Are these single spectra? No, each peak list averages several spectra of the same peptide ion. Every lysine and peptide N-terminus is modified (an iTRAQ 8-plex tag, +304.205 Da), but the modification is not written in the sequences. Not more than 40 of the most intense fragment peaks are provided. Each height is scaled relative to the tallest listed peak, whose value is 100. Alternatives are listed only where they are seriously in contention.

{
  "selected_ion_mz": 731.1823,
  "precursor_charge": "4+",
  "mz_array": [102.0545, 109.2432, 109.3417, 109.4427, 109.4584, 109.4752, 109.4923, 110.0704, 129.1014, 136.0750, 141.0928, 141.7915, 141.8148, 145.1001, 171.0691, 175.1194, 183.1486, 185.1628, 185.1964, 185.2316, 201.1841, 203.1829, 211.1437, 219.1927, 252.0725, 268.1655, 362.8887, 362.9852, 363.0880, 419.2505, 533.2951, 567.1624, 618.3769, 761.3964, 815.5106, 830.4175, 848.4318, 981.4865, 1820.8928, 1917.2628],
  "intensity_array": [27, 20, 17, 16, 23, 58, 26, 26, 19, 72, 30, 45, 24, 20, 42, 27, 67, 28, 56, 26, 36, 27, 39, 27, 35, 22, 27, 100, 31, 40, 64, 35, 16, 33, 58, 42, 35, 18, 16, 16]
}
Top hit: NNLDSPLVLGYPSKPIGLFIR (confidence 0.90)
Cleavages seen: 6 of 20
Taxon: Arabidopsis thaliana
Residues whose order the peaks leave open: L3-D4, P6-K14, P15-I20
Fragment ions: y1 at 175.1194 | y7 at 815.5106 | b1 at 419.2505 | b2 at 533.2951 | b4 at 761.3964 | b5 at 848.4318 | b5-H2O at 830.4175 | a3 at 618.3769 | int. PIG at 268.1655 | imm Y at 136.0750

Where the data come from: Species sampled: Arabidopsis thaliana. Fragment ions were generated by HCD.